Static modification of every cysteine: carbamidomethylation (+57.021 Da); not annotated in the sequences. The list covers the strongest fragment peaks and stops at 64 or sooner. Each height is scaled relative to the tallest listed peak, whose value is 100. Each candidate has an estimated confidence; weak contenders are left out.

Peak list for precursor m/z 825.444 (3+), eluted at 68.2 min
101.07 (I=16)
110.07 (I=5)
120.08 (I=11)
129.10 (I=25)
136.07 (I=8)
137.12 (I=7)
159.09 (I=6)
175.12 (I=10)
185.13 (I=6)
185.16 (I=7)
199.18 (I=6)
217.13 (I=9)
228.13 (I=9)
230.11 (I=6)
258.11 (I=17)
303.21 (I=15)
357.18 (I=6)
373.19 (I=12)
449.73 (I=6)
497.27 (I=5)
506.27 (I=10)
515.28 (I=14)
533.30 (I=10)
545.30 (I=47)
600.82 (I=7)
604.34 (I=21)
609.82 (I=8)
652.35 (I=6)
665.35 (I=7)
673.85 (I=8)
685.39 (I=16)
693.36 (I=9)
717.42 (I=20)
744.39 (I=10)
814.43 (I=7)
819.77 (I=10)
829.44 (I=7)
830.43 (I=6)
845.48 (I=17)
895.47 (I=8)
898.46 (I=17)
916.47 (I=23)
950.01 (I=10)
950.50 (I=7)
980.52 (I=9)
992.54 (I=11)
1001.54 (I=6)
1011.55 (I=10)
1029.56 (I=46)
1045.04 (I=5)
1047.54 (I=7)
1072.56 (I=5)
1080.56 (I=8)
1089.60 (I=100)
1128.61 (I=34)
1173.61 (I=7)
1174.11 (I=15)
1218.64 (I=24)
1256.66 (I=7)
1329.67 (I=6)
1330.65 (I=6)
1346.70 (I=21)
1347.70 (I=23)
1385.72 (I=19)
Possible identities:
1) KSVAEGLSGSLVQEPFQLATEKR [0.99]
PTMs: none; Calculated mass: 2473.3177 Da; Matched intensity: 85%; Backbone bonds with an ion: 18 of 22; Protein match: Targeting protein for Xklp2 (TPX2, Q9ULW0); Protein's organism: Homo sapiens; Observed mass: 2473.310 Da; Order taken from the database: S2-V3, G6-L7, S8-G9, T20-E21
Fragment matches: 101.07 imm Q, 120.08 imm F, 175.12 y1, 185.13 LA internal, 228.13 VQ internal, 230.11 QE-CO internal, 258.11 QE internal, 303.21 y2, 357.18 VQE internal, 373.19 PFQ internal, 449.73 b10-H2O++, 497.27 b5-H2O, 506.27 b11-H2O++, 515.28 b5, 533.30 y4, 545.30 y9++, 600.82 y10-H2O++, 604.34 y5, 609.82 y10++, 665.35 y11-NH3++, 673.85 y11++, 685.39 b7, 693.36 b14++, 717.42 y6, 814.43 y14-H2O++, 819.77 prec-NH3+++, 829.44 b9, 845.48 y7, 895.47 y16++, 898.46 b10-H2O, 916.47 b10, 980.52 y18++, 992.54 y8, 1011.55 b11-H2O, 1029.56 b11, 1045.04 y19++, 1072.56 y9-NH3, 1080.56 y20++, 1089.60 y9, 1128.61 b12, 1173.61 y22++, 1174.11 y22++ iso1, 1218.64 y10, 1256.66 b13, 1329.67 y11-NH3, 1346.70 y11, 1347.70 y11 iso1, 1385.72 b14

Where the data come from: Organism of origin: Homo sapiens. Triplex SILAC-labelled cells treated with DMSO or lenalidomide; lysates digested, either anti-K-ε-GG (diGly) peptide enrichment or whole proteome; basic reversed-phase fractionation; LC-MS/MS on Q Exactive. Protease: trypsin. Precursors were fragmented using HCD.